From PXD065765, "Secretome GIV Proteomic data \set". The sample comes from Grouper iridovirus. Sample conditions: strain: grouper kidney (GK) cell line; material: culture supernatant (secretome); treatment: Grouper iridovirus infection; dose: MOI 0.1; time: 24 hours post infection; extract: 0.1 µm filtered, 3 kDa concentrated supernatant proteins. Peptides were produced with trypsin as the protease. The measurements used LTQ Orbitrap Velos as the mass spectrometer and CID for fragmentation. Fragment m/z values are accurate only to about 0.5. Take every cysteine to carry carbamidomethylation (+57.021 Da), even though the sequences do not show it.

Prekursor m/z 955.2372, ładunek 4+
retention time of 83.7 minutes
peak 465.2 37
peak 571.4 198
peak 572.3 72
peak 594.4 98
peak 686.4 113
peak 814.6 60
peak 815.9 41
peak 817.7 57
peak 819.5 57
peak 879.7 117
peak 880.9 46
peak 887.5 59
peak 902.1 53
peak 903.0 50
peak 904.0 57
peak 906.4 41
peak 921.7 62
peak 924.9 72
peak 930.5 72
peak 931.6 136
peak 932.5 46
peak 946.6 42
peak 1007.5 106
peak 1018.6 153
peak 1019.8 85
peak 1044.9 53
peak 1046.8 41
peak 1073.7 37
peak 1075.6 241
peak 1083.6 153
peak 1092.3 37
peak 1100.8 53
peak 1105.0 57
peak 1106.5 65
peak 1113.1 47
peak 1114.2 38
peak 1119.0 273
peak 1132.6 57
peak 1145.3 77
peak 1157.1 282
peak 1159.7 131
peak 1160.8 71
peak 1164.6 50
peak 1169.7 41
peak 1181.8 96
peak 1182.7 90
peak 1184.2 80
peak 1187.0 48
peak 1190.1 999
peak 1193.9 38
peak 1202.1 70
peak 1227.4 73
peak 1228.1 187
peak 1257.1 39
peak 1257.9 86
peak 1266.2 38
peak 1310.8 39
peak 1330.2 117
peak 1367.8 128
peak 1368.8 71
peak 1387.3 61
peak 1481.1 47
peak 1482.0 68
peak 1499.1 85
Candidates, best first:
* HLVDEPQNLIKQNCDQFEKLGEYGFQN[+0.9840]ALIVR isolated at M+1 (very low)
* HLVDEPQNLIKQNCDQ[+0.9840]FEKLGEYGFQN[+0.9840]ALIVR (very low)
* HLVDEPQNLIKQNCDQFEKLGEYGFQ[+0.9840]N[+0.9840]ALIVR (very low)
Peaks accounted for under the best match:
peak 465.2 37 [b4]
peak 571.4 198 [y5]
peak 572.3 72 [y5 13C]
peak 594.4 98 [b5]
peak 686.4 113 [y6]
peak 814.6 60 [y7]
peak 815.9 41 [unassigned]
peak 817.7 57 [unassigned]
peak 819.5 57 [b7]
peak 879.7 117 [b22 3+]
peak 880.9 46 [unassigned]
peak 887.5 59 [unassigned]
peak 902.1 53 [unassigned]
peak 903.0 50 [unassigned]
peak 904.0 57 [unassigned]
peak 906.4 41 [unassigned]
peak 921.7 62 [unassigned]
peak 924.9 72 [unassigned]
peak 930.5 72 [unassigned]
peak 931.6 136 [unassigned]
peak 932.5 46 [unassigned]
peak 946.6 42 [unassigned]
peak 1007.5 106 [y17 2+]
peak 1018.6 153 [y9]
peak 1019.8 85 [y9 13C]
peak 1044.9 53 [unassigned]
peak 1046.8 41 [unassigned]
peak 1073.7 37 [unassigned]
peak 1075.6 241 [y27 3+]
peak 1083.6 153 [unassigned]
peak 1092.3 37 [unassigned]
peak 1100.8 53 [unassigned]
peak 1105.0 57 [b18 2+]
peak 1106.5 65 [unassigned]
peak 1113.1 47 [unassigned]
peak 1114.2 38 [unassigned]
peak 1119.0 273 [unassigned]
peak 1132.6 57 [unassigned]
peak 1145.3 77 [unassigned]
peak 1157.1 282 [unassigned]
peak 1159.7 131 [b10]
peak 1160.8 71 [b10 13C]
peak 1164.6 50 [unassigned]
peak 1169.7 41 [unassigned]
peak 1181.8 96 [y10]
peak 1182.7 90 [y10 13C]
peak 1184.2 80 [unassigned]
peak 1187.0 48 [unassigned]
peak 1190.1 999 [unassigned]
peak 1193.9 38 [unassigned]
peak 1202.1 70 [unassigned]
peak 1227.4 73 [unassigned]
peak 1228.1 187 [unassigned]
peak 1257.1 39 [unassigned]
peak 1257.9 86 [unassigned]
peak 1266.2 38 [unassigned]
peak 1310.8 39 [y11]
peak 1330.2 117 [unassigned]
peak 1367.8 128 [y12]
peak 1368.8 71 [y12 13C]
peak 1387.3 61 [unassigned]
peak 1481.1 47 [unassigned]
peak 1482.0 68 [unassigned]
peak 1499.1 85 [unassigned]